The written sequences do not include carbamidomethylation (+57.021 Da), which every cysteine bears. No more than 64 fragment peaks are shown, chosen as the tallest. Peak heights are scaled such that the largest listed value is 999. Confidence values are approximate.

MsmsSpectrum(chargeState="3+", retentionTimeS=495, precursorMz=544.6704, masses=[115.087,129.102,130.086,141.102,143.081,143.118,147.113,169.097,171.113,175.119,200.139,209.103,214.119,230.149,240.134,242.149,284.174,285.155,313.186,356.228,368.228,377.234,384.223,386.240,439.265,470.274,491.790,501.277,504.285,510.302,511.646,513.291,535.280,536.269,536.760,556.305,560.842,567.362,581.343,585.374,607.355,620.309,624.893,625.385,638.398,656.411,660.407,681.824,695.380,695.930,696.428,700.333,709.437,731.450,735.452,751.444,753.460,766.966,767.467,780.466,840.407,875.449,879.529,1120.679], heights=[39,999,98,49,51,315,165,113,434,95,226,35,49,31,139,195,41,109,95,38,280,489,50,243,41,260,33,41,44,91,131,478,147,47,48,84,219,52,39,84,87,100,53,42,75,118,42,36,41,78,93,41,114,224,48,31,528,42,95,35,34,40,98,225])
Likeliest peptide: VAAAAKPAAKPAAKPAAK
Conf.: secure, 99%
Modifications: none; Theoretical neutral mass: 1630.9883 Da; Source protein: Large ribosomal subunit protein uL23 N-terminal domain-containing protein (100119686, A0A7M7M2D1); Organism: Nasonia vitripennis; Neutral mass: 1630.989 Da
Peaks accounted for: y1 = 147.113; y4 = 386.240; y6 = 585.374; y7 = 656.411; y8 = 753.460; y8^2 = 377.234; y12 = 1120.679; y12^2 = 560.842; y13^2 = 624.893; y14^2 = 660.407; y15^2 = 695.930; y16^2 = 731.450; y17^2 = 766.966; y17^3 = 511.646; b2 = 171.113; b3 = 242.149; b4 = 313.186; b5 = 384.223; b9 = 751.444; b10 = 879.529; y1-H2O = 129.102; y1-NH3 = 130.086; y2-H2O = 200.139; y4-H2O = 368.228; a2 = 143.118; a5 = 356.228; int(AA-CO) = 115.087; int(PA-CO) = 141.102; int(AA) = 143.081; int(PA) = 169.097; int(AAA) = 214.119; int(PAA) = 240.134; int(AAAA) = 285.155; y15^2 iso1 = 696.428

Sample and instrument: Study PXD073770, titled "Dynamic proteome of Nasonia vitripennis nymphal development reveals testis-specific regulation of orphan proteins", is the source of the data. Biological source: Nasonia vitripennis. Proteolytic enzyme: trypsin. The instrument was Q Exactive HF.